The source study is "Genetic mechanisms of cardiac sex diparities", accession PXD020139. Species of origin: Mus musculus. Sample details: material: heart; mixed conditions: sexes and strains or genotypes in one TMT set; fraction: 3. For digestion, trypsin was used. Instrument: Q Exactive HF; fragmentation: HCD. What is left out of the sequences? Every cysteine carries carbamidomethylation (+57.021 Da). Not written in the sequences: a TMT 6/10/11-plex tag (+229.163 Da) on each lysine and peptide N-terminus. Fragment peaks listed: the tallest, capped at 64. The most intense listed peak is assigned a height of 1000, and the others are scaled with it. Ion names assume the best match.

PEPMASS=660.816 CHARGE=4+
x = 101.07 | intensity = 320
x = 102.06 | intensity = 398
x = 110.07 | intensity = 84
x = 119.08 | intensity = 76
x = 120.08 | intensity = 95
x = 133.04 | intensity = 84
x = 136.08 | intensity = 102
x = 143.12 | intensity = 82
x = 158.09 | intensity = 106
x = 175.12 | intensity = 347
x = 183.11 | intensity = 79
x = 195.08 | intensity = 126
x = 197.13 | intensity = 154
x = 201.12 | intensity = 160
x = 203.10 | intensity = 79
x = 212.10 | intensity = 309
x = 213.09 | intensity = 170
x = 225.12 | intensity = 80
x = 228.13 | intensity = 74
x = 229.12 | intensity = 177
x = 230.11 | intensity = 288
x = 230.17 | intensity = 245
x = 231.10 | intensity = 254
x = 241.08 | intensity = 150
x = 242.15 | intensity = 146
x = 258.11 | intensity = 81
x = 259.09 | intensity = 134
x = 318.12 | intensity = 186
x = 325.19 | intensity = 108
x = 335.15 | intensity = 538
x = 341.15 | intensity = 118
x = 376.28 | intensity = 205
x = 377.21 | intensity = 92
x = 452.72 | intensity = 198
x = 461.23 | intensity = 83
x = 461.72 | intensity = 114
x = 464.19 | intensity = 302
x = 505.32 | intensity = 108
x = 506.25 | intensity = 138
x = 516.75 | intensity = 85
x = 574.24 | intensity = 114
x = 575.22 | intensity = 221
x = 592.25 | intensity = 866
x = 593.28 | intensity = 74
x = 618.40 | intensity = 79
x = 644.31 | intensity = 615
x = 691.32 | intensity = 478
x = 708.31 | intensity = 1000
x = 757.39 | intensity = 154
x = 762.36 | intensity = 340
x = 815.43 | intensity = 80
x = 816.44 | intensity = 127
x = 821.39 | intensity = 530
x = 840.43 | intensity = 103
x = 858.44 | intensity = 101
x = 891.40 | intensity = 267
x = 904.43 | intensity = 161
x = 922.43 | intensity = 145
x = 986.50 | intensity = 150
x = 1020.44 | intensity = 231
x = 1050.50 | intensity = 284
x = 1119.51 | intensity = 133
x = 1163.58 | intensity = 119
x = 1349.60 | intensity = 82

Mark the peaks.
b4 at 708.31; y4 at 592.25; b4-CH4SO at 644.31; y2 at 335.15; b5 at 821.39; y5 at 691.32; imm(E) at 102.06; y1 at 175.12; y6 at 762.36; imm(Q) at 101.07; internal TQ-H2O at 212.10; y3 at 464.19; internal TQ at 230.11; b7 at 1050.50; y7 at 891.40; internal TE at 231.10; tag ion at 230.17; y8 at 1020.44; y4-NH3 at 575.22; y2-NH3 at 318.12; internal DL at 229.12; internal TE-H2O at 213.09; b6-H2O at 904.43; internal DL-CO at 201.12; b5-CH4SO at 757.39; internal EE-H2O at 241.08; b7-CH4SO at 986.50; internal QL at 242.15; b6 at 922.43; b2 at 506.25; internal EE at 259.09; y9 at 1119.51; b8 at 1163.58; y4-H2O at 574.24; y1-NH3 at 158.09; b6-CH4SO at 858.44; b1 at 377.21; imm(C(cam)) at 133.04; y11 at 1349.60; internal QE at 258.11; internal TE-CO at 203.10; internal VQ at 228.13; b3 at 593.28

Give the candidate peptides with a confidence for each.
M[+15.9949]ESDLTQLQTEVEEAVQECR (confidence 0.99)

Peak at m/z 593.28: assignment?
m/z 593.28 = b3; the first 3 residues (MES), charge 1+.

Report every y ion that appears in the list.
y1, y2, y3, y4, y5, y6, y7, y8, y9 and y11.

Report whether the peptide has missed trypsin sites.
Zero missed sites.

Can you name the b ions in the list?
b1, b2, b3, b4, b5, b6, b7 and b8.